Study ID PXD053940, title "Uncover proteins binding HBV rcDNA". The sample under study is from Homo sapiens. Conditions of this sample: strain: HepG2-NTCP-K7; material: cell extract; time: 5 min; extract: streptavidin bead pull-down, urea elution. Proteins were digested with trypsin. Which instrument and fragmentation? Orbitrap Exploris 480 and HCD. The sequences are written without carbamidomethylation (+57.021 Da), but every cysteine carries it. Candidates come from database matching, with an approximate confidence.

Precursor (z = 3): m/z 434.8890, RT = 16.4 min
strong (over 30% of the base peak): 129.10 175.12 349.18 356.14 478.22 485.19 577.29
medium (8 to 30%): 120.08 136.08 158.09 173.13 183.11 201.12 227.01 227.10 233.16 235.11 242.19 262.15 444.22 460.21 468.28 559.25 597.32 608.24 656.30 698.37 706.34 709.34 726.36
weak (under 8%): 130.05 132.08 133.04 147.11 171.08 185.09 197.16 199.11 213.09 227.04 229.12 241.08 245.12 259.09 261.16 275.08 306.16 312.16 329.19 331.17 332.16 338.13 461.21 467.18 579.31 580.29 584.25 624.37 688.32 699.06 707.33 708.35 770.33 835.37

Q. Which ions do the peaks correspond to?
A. 175.12 y1 +R; 262.15 y2 +S; 349.18 y3 +S; 478.22 y4 +E; 577.29 y5 +V; 706.34 y6 +E; 242.19 b2 +KL; 468.28 b4 +PE; 597.32 b5 +E; 726.36 b6 +E; 158.09 y1-NH3; 245.12 y2-NH3; 331.17 y3-H2O; 332.16 y3-NH3; 460.21 y4-H2O; 579.31 b5-H2O; 580.29 b5-NH3; 708.35 b6-H2O; 709.34 b6-NH3; 698.37 a6; 199.11 int. PE-CO; 201.12 int. EV-CO; 227.10 int. PE; 229.12 int. EV; 241.08 int. EE-H2O; 259.09 int. EE; 338.13 int. PEE-H2O; 356.14 int. PEE; 485.19 int. PEEE; 584.25 int. PEEEV

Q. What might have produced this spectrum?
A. KLPEEEVESSR
Probability correct: 0.99
Not ruled out: none

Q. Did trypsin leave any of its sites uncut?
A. 1: after K1.

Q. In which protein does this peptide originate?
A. Pericentriolar material 1 protein (PCM1, Q15154), residues 1198 to 1208.

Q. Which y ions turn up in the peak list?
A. y1, y2, y3, y4, y5 and y6.

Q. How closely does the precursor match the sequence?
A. The computed m/z is 434.8894; the error is therefore -0.9 ppm.